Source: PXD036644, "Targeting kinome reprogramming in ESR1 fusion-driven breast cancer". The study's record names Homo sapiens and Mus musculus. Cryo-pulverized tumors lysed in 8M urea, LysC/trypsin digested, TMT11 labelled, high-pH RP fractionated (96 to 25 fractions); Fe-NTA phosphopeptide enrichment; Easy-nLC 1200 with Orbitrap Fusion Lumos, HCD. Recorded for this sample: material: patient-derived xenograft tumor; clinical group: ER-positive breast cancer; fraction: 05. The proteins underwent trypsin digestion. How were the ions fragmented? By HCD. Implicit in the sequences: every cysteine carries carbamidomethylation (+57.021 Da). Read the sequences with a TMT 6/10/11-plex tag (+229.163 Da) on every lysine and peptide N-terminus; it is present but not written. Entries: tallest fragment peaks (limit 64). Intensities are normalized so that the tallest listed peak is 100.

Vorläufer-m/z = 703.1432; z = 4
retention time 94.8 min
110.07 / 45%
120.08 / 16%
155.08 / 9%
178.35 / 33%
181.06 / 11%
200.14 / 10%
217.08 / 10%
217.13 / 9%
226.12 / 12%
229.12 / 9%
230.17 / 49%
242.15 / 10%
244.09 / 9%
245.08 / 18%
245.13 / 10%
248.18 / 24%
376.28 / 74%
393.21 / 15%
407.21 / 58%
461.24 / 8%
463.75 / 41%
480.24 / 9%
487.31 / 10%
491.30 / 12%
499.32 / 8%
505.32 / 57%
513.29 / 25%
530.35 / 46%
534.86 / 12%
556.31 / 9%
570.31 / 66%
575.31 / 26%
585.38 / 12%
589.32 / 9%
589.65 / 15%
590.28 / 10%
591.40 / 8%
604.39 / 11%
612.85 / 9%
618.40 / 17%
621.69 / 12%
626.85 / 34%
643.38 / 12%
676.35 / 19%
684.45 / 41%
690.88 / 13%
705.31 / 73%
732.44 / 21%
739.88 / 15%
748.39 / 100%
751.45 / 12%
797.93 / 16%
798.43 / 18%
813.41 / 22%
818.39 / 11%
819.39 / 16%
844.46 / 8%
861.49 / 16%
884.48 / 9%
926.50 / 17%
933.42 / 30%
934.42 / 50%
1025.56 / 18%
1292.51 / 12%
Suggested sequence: VMDTHLVNIQDVILQENLEK, 0.99
PTMs: only the fixed ones
Theoretical neutral mass: 2808.5461 Da
Precursor mass error: -0.9 ppm
Bonds covered: 15 of 19
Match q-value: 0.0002
Source protein: TBC1 domain family member 5 (TBC1D5, Q92609)
Position in protein: 612-631
Protein's organism: Homo sapiens
Observed mass: 2808.544 Da
Residues the ladder does not order: V1-D3, I13-Q15
Labelled peaks:
110.07  immonium H
217.08  int. DT
230.17  cleaved tag
242.15  int. IQ
244.09  int. QD
376.28  y1
407.21  b5^2+
463.75  b6^2+
487.31  y2-18
505.32  y2
513.29  b7^2+
570.31  b8^2+
575.31  b3
618.40  y3
626.85  b9^2+
676.35  b4
690.88  b10^2+
732.44  y4
739.88  b11-17^2+
748.39  b11^2+
797.93  b12^2+
798.43  b12^2+ iso1
813.41  b5
844.46  y5-17
861.49  y5
926.50  b6
1025.56  b7